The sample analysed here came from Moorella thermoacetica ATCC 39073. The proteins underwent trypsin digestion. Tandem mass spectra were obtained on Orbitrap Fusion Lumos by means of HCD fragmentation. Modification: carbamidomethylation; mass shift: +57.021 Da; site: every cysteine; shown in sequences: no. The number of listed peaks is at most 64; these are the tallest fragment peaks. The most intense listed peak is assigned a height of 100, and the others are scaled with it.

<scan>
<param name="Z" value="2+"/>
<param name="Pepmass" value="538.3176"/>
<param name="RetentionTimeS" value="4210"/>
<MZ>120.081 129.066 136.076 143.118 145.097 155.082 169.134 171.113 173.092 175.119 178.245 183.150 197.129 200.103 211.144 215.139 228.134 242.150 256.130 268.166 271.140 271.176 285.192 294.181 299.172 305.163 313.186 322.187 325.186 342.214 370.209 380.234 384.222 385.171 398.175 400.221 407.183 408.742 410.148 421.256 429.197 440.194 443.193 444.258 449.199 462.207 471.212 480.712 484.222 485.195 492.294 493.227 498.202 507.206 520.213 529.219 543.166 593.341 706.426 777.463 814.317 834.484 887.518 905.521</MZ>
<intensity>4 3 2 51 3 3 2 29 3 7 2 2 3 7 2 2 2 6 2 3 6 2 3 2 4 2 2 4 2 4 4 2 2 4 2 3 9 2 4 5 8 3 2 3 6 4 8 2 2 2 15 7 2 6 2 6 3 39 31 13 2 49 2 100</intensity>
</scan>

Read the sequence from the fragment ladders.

Precursor m/z 538.3176 at 2+ works out to 1074.621 Da neutral mass.

In the y series, reading runs from the C-terminus and begins at water plus a proton (19.018):
y1 175.119: +156.101 = R
y2 322.187: +147.068 = F
y3 421.256: +99.069 = V
y4 492.294: +71.038 = A
y5 593.341: +101.047 = T
y6 706.426: +113.085 = L/I
y7 777.463: +71.037 = A
y8 834.484: +57.021 = G
y9 905.521: +71.037 = A
From the last y ion up to MH+: 170.11 = maybe A + V, or G + L/I; order not shown

b series, N-terminal end first, starting from the mass of a proton (1.007):
b2 171.113: +170.106 = maybe A + V, or G + L/I; order not shown
b3 242.150: +71.037 = A
b4 299.172: +57.022 = G
b5 370.209: +71.037 = A

Result: <170.106>AGALTAVFR, incomplete where a mass is shown. Read L as L or I.

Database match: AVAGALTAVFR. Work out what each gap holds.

170.106 Da is AV, whose residues add up to 170.106.
Total: 1074.619 Da calculated, 1074.621 Da from the precursor.

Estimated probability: 99%
Explained peaks: 120.081 (F immonium), 129.066 (int. AG), 143.118 (a2), 145.097 (int. TA-CO), 155.082 (int. TA-H2O), 171.113 (b2), 173.092 (int. TA), 175.119 (y1), 197.129 (int. LT-H2O), 200.103 (int. AGA), 215.139 (int. LT), 228.134 (int. VAG), 242.150 (b3), 271.176 (a4), 299.172 (b4), 305.163 (y2-NH3), 313.186 (int. AGAL), 322.187 (y2), 342.214 (a5), 370.209 (b5), 380.234 (y7-H2O²⁺), 408.742 (y8-H2O²⁺), 421.256 (y3), 444.258 (y9-H2O²⁺), 492.294 (y4), 593.341 (y5), 706.426 (y6), 777.463 (y7), 834.484 (y8), 887.518 (y9-H2O), 905.521 (y9)